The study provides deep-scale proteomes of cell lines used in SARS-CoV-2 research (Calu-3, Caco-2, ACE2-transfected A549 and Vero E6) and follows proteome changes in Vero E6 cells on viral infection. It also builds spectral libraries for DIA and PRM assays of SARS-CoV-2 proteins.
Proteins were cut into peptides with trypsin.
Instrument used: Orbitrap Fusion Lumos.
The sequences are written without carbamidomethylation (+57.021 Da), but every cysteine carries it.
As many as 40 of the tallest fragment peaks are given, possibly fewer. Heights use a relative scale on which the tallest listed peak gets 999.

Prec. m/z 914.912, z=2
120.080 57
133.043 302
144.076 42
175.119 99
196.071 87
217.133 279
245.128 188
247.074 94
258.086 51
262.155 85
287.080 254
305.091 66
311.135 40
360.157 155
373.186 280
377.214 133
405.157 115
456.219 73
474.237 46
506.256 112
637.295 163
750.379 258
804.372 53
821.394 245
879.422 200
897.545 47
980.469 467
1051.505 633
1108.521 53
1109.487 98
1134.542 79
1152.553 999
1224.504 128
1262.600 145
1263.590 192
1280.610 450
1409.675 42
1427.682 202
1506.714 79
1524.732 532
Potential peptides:
  GSCPFQTATELMETTR	firm, 99%
PTMs: only the fixed ones; Chemical formula: C75H121N21O28S2; Calculated mass: 1827.8131 Da; Precursor neutral mass: 1827.809 Da
Explained peaks:
120.080 57 imm F
133.043 302 imm C(cam)
144.076 42 ?
175.119 99 y1
196.071 87 ?
217.133 279 internal PF-CO
245.128 188 internal PF
247.074 94 ?
258.086 51 ?
262.155 85 ?
287.080 254 b3-H2O
305.091 66 b3
311.135 40 ?
360.157 155 ?
373.186 280 internal PFQ
377.214 133 y3
405.157 115 internal CPF
456.219 73 ?
474.237 46 internal PFQT
506.256 112 y4
637.295 163 y5
750.379 258 y6
804.372 53 ?
821.394 245 ?
879.422 200 y7
897.545 47 ?
980.469 467 y8
1051.505 633 y9
1108.521 53 ?
1109.487 98 ?
1134.542 79 y10-H2O
1152.553 999 y10
1224.504 128 ?
1262.600 145 y11-H2O
1263.590 192 y11-NH3
1280.610 450 y11
1409.675 42 y12-H2O
1427.682 202 y12
1506.714 79 y13-H2O
1524.732 532 y13